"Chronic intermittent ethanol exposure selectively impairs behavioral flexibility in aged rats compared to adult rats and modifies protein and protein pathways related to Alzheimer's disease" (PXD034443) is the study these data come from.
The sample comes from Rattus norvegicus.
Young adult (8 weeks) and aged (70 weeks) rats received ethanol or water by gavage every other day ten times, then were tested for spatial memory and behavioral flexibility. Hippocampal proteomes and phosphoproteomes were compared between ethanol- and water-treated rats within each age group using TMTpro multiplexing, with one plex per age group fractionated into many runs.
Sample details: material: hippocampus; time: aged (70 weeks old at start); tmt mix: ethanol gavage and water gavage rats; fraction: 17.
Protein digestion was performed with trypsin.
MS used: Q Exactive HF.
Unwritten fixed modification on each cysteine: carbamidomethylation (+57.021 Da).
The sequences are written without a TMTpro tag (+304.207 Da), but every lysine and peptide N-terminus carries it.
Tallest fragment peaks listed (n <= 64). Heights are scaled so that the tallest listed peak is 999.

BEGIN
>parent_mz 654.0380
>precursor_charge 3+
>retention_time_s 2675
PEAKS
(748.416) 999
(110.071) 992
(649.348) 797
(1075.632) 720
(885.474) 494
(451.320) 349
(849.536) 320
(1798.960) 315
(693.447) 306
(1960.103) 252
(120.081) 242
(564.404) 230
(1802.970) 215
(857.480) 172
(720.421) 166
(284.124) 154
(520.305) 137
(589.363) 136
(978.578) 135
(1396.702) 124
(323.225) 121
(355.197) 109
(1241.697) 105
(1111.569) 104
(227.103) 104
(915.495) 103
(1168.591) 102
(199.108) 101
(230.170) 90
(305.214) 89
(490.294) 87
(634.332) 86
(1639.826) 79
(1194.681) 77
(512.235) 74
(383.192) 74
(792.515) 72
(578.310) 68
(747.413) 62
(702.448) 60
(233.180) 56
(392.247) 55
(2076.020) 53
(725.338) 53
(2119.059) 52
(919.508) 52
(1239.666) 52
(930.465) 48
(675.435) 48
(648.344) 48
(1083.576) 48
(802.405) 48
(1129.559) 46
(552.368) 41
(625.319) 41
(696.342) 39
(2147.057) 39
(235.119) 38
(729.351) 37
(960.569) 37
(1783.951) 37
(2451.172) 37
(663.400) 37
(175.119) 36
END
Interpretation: SGAEVHPEGVELK
Confidence: 99%
Close rivals: none found
PTMs: only the fixed ones
Elemental formula: C74[13C]14H144N18[15N]4O27
Calculated monoisotopic mass: 1959.0922 Da
Precursor mass error: -0.0 ppm
Explained intensity: 75%
Bond coverage: 11 of 12
Residues whose order the peaks leave open: G2-A3
Annotated peaks:
* 451.320 = y1
* 564.404 = y2
* 693.447 = y3
* 792.515 = y4
* 849.536 = y5
* 978.578 = y6
* 1075.632 = y7
* 392.247 = b1
* 520.305 = b3
* 649.348 = b4
* 748.416 = b5
* 885.474 = b6
* 1111.569 = b8
* 1168.591 = b9
* 634.332 = b10++
* 1396.702 = b11
* 675.435 = y3-H2O
* 960.569 = y6-H2O
* 1194.681 = y8-H2O
* 747.413 = y11-H2O++
* 720.421 = a5
* 857.480 = a6
* 1083.576 = a8
* 1960.103 = p
* 199.108 = internal PE-CO
* 227.103 = internal PE
* 235.119 = internal HP
* 284.124 = internal PEG
* 383.192 = internal PEGV
* 512.235 = internal PEGVE
* 625.319 = internal PEGVEL
* 110.071 = immonium H
* 305.214 = whole tag